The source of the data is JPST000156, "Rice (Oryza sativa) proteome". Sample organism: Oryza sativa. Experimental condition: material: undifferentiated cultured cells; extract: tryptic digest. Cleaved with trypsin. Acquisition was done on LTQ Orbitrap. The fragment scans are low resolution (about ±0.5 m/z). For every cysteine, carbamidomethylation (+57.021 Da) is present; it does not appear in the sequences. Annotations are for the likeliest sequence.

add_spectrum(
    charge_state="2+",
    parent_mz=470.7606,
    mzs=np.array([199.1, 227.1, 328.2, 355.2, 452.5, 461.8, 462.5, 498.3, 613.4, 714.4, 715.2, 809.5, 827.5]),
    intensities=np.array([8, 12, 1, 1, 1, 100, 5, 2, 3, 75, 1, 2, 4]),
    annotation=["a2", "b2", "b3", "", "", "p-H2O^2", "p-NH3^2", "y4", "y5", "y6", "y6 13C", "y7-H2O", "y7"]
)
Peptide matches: {"ILTDFFGK": 0.99}
Molecular formula: C46H69N9O12
Monoisotopic mass: 939.5066 Da
Precursor mass error: +0.1 ppm
Share of listed intensity explained: 99%
Backbone bonds with an ion: 4 of 7
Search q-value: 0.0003
Stretches of unproven order: F5-K8